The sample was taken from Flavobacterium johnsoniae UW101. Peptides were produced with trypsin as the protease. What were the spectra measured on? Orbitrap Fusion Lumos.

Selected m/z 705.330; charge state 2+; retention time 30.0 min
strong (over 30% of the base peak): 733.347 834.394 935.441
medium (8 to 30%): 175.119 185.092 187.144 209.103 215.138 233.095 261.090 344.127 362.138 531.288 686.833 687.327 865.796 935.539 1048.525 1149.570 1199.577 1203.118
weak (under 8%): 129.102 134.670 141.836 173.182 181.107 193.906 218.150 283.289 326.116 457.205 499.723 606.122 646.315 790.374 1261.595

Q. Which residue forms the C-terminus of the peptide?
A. R, arginine.

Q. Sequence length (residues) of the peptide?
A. Peptide length = 12 residues.

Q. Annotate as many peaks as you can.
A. y8 = 935.44 | y7 = 834.39 | y6 = 733.35 | y10 = 1149.57 | y9 = 1048.53 | b3-H2O = 344.13 | a2 = 233.10 | y4 = 531.29 | internal TL-CO = 187.14 | y1 = 175.12 | b3 = 362.14 | b2 = 261.09 | internal TL = 215.14 | y5 = 646.32

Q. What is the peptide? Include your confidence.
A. EMTLTTSDEQVR
Estimated confidence: 99%

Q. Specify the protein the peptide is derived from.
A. Cytochrome c oxidase, subunit III (Fjoh_1659, A5FJD1), residues 2 to 13.

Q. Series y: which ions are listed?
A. y1, y4, y5, y6, y7, y8, y9 and y10.

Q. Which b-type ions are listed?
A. b2 and b3.

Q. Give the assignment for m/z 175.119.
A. m/z 175.119 is identified as y1, representing the last residue (R), charge 1+.